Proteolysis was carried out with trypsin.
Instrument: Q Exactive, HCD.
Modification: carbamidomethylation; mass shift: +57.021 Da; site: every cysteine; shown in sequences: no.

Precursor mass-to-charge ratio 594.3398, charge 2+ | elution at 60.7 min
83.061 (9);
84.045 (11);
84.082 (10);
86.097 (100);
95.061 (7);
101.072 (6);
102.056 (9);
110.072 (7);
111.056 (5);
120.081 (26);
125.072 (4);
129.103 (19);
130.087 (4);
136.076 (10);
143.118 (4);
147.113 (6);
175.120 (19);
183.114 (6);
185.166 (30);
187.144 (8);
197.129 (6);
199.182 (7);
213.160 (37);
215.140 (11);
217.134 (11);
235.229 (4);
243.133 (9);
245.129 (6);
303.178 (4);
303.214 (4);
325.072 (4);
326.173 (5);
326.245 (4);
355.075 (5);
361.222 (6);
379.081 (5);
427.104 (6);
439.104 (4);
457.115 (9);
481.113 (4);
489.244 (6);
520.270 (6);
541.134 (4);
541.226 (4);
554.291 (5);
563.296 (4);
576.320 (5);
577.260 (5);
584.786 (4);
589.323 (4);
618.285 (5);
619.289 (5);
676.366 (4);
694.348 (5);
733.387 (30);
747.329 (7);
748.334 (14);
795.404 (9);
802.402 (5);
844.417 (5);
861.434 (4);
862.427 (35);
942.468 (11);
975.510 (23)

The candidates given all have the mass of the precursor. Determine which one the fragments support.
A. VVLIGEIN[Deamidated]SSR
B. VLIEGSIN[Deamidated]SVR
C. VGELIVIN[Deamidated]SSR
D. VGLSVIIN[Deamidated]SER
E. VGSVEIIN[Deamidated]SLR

Choice B (VLIEGSIN[Deamidated]SVR). Matched b and y ion counts: 1 for A, 8 for B, 2 for C, 1 for D and 1 for E.

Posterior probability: 95%
Peaks accounted for: y1 = 175.12 | y3 = 361.22 | y6 = 676.37 | y7 = 733.39 | y8 = 862.43 | y9 = 975.51 | b2 = 213.16 | b3 = 326.25 | y8-18 = 844.42 | a2 = 185.17 | IE-28 internal = 215.14 | IE internal = 243.13 | immonium E-18 = 84.05 | immonium L/I = 86.10 | immonium E = 102.06